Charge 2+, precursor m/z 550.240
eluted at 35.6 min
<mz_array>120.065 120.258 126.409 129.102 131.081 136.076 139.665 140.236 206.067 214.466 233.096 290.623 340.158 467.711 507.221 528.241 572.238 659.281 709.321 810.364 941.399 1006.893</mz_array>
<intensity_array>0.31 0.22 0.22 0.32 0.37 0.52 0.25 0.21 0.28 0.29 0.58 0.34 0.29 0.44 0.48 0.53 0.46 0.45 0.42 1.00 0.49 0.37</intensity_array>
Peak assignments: 120.065 [y1], 507.221 [y4], 709.321 [y6], 810.364 [y7], 941.399 [y8], 131.081 [a2], 233.096 [TM internal], 136.076 [imm Y]
Top candidate: GTMTTTHSYT (confident, 99%)
Modifications: none; Molecular formula: C45H70N12O18S; Calculated monoisotopic mass: 1098.4652 Da; Intensity explained: 47%; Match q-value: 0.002; Specificity: one end was not made by the enzyme; Stretches of unproven order: G1-T2, H7-Y9

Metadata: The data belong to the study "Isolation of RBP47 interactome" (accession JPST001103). Taxon: Arabidopsis thaliana. Sample conditions: material: leaf; extract: anti-GFP immunoprecipitate, on-bead tryptic digest. Protease: trypsin. The data come from LTQ Orbitrap.